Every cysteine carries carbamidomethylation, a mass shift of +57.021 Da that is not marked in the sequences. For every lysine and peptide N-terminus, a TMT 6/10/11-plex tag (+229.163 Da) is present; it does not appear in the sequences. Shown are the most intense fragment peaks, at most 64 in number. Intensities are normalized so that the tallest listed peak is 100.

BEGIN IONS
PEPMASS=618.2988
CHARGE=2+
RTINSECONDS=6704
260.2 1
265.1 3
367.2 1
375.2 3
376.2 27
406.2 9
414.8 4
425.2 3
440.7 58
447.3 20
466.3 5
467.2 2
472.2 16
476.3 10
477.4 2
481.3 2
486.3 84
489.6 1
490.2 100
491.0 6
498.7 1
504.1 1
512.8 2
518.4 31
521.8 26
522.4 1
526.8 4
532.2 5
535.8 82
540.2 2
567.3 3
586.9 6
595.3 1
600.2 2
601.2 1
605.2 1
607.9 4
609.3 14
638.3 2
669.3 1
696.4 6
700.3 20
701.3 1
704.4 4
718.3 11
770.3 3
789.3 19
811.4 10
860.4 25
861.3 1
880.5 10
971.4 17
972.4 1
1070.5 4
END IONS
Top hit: HVTEDCVF
Certainty: 99%
Alternatives: none close
Molecular formula: C51[13C]4H83N12[15N]O17S; Precursor error: -2.0 ppm; Intensity explained: 36%; Residues whose order the peaks leave open: H1-V2
Ion assignments: y2 +VF (265.1), y3 +C (425.2), y6 +TED (770.3), b2 +HV (466.3), b3 +T (567.3), b4 +E (696.4), b5 +D (811.4), b5++ (406.2), b6 +C (971.4), b6++ (486.3), b7 +V (1070.5), b7++ (535.8), p-H2O++ (609.3), b2 isotope (467.2), b6 isotope (972.4)

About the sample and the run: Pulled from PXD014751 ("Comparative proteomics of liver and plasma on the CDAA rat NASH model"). Sampled organism(s): Rattus norvegicus. Experimental condition: strain: Han Wistar (RjHan:WI); time: 12 weeks on diet; diet: CDAA and CSAA animals mixed in one TMT plex. Digestion was done with trypsin. Instrument: Orbitrap Fusion Lumos (fragmentation by CID). Fragment masses are of low resolution, good to about 0.5 m/z.